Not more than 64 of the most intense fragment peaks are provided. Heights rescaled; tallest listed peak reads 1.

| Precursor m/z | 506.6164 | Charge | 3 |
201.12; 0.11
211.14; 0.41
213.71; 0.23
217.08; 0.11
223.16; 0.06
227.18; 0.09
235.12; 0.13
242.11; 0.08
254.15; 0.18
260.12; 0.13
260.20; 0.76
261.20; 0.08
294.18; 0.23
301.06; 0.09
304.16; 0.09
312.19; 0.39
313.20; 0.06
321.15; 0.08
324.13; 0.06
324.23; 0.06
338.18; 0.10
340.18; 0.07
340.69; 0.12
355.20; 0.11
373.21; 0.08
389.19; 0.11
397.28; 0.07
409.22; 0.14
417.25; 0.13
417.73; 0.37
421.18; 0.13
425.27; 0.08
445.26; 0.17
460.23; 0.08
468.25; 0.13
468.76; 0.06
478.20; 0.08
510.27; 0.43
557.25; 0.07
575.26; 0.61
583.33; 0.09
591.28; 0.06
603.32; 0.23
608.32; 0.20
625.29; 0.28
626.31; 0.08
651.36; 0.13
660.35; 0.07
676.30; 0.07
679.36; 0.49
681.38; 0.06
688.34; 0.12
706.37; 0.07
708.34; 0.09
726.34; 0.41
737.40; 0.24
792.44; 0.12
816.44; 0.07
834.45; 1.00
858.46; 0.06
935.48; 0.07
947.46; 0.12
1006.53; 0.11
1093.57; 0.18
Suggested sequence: TPLLSATPGPHADLK
Assignment confidence: firm, 99%
Not ruled out: n/a
From protein: V-type proton ATPase subunit a (Tcirg1, A0A8I5ZND3); Protein's organism: Rattus norvegicus
Peak identities: {"y2": 260.20, "b3-H2O": 294.18, "b3": 312.19, "int. HAD": 324.13, "int. PLL": 324.23, "y6^2+": 340.69, "int. LSAT": 373.21, "a4": 397.28, "y8-NH3^2+": 409.22, "y8^2+": 417.73, "b4": 425.27, "int. PGPHA": 460.23, "y9^2+": 468.25, "int. PGPHAD": 575.26, "y5": 583.33, "y13-H2O^2+": 651.36, "y7": 737.40, "y8-H2O": 816.44, "y8": 834.45, "y9": 935.48, "y10": 1006.53, "y11": 1093.57}

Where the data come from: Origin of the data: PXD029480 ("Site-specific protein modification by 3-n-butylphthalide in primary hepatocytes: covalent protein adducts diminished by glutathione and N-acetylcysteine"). The biological material was derived from Rattus norvegicus. The study compares the hepatotoxicity of 3-n-butylphthalide and its major metabolites in primary human and rat hepatocytes, and maps covalent protein adducts formed by the reactive metabolite 3-OH-NBP. It also tests whether glutathione or N-acetylcysteine reduces these adducts. The single deposited run appears to be a control sample from rat hepatocytes. Proteolysis: trypsin. The experiment used Q Exactive HF-X as its mass spectrometer.